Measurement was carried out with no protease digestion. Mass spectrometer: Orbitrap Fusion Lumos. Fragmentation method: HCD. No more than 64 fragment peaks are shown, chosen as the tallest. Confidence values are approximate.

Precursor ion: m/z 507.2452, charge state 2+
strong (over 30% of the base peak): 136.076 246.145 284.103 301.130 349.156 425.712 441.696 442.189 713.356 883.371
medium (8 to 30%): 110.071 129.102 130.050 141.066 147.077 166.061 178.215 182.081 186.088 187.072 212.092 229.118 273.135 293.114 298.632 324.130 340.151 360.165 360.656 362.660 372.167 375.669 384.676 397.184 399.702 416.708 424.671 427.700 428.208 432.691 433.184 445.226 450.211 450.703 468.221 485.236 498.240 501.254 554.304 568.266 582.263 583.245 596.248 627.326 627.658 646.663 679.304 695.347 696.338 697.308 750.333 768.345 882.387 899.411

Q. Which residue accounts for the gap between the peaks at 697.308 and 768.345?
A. Measured gap 71.037 versus residue mass 71.037: a match to alanine (A).

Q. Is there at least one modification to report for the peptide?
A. No modification to report.

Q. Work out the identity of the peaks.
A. 110.07 is immonium H, 136.08 is immonium Y, 186.09 is int AN, 229.12 is y2-NH3, 246.15 is y2, 273.14 is a2, 298.63 is b5++, 301.13 is b2, 340.15 is b6-H2O++, 349.16 is b6++, 372.17 is b3, 375.67 is b7-H2O++, 384.68 is b7++, 397.18 is int ASHT, 416.71 is y8-H2O++, 425.71 is y8++, 432.69 is b8-H2O++, 433.18 is b8-NH3++, 441.70 is b8++, 498.24 is parent-H2O++, 695.35 is y7-H2O, 696.34 is y7-NH3, 697.31 is b6, 713.36 is y7, 750.33 is b7-H2O, 768.35 is b7, 882.39 is b8

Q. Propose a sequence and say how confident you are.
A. YHASHTANL 99%

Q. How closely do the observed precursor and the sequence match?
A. From the calculated m/z, 507.2436, an error of +3.2 ppm follows.